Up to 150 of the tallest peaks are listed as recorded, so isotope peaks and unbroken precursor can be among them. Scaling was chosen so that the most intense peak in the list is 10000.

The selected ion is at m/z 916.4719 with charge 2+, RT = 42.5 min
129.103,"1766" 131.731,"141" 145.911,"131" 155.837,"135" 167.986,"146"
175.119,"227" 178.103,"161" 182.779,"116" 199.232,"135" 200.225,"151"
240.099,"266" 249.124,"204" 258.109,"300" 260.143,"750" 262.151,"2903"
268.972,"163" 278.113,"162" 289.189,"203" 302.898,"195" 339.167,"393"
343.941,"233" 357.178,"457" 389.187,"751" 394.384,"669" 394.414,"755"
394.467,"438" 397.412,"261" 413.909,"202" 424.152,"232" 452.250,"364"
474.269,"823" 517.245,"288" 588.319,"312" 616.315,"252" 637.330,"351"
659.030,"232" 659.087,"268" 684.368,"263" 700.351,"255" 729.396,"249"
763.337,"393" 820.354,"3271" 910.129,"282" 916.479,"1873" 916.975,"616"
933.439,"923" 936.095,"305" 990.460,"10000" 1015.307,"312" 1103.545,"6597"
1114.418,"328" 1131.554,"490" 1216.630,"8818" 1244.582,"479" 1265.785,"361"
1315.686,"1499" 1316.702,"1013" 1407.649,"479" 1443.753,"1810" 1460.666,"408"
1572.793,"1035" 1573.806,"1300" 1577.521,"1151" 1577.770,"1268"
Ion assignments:
ion	m/z
y1	175.12
internal-EQ-H2O	240.10
internal-EQ	258.11
b2	260.14
y2	262.15
internal-EQV-H2O	339.17
internal-EQV	357.18
b3	389.19
b4	517.25
a5	588.32
b5	616.32
b6	729.40
y7	763.34
y8	820.35
y9	933.44
y10	990.46
y11	1103.55
y12	1216.63
y13	1315.69
y14	1443.75
y15	1572.79
y15 13C	1573.81
Sequences that fit:
- MKEQVLLGLGSNQGDSR [99%]
Modifications: none | Precursor error: +1.9 ppm | Bonds covered: 11 of 16 | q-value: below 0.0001

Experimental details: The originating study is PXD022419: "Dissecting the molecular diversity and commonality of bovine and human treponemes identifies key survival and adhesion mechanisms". Sample conditions: organism: Treponema phagedenis; material: cell pellet. Digestion of the proteins employed trypsin. Instrument of acquisition: Q Exactive.